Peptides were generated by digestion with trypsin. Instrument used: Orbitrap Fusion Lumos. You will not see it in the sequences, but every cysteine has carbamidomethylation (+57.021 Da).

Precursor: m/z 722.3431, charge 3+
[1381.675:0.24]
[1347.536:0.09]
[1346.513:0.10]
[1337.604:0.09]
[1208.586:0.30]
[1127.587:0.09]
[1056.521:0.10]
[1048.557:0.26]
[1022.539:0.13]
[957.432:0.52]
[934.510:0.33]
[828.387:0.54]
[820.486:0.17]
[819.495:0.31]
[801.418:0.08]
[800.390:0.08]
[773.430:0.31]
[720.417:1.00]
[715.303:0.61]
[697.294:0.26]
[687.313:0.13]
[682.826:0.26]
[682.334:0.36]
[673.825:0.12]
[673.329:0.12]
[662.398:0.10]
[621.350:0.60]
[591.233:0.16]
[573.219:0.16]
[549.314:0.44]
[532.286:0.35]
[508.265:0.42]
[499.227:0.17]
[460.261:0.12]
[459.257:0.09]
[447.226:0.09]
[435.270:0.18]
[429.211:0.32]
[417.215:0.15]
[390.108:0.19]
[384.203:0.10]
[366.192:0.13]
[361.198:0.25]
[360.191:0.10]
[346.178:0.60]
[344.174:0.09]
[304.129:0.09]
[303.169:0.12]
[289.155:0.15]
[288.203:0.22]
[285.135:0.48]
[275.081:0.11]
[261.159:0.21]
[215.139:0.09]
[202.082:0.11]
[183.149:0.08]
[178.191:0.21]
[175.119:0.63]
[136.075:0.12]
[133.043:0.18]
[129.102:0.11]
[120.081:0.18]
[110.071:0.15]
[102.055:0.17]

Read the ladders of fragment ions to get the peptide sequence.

Precursor m/z = 722.3431, charge = 3+, neutral mass = 2164.007 Da.

y ions read from the C-terminal end; the starting point is water plus a proton (19.018):
y1 175.119: +156.101 = R
y2 361.198: +186.079 = W
y3 508.265: +147.067 = F
y4 621.350: +113.085 = L/I
y5 720.417: +99.067 = V
y6 819.495: +99.078 = V
y7 934.510: +115.015 = D
y8 1048.557: +114.047 = N
y9 1208.586: +160.029 = C(+57.02)
Intact peptide (MH+) less the final y ion: 956.43 = an open gap

From a start of one proton (1.007), the b ions read from the N-terminal end:
b2 285.135: +284.128 = tentatively F + H, order unknown
b3 384.203: +99.068 = V
b4 499.227: +115.024 = D
b6 715.303: +216.076 = tentatively D + T, or E + S, order unknown
b7 828.387: +113.084 = L/I
b8 957.432: +129.045 = E

So far the sequence reads (284.128 Da)VD(216.076 Da)LECNDVVLFWR, with masses in place of the unread parts. L = Leu or Ile.

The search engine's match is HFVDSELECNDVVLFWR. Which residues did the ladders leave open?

- HF: calculated 284.127, observed 284.128
- SE: calculated 216.075, observed 216.076
Its calculated mass is 2164.005 Da, and the precursor gives 2164.007.

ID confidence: near certain
Peaks accounted for:
ion	m/z
immonium E	102.055
immonium H	110.071
immonium F	120.081
immonium C(cam)	133.043
y1	175.119
int. LF	261.159
int. CN	275.081
b2	285.135
y2-NH3	344.174
y2	361.198
b3-H2O	366.192
b3	384.203
int. CND	390.108
b4	499.227
y3	508.265
y4	621.350
a6	687.313
b6-H2O	697.294
b6	715.303
y5	720.417
a7	800.390
y6	819.495
b7	828.387
y7	934.510
b8	957.432
y8	1048.557
y9	1208.586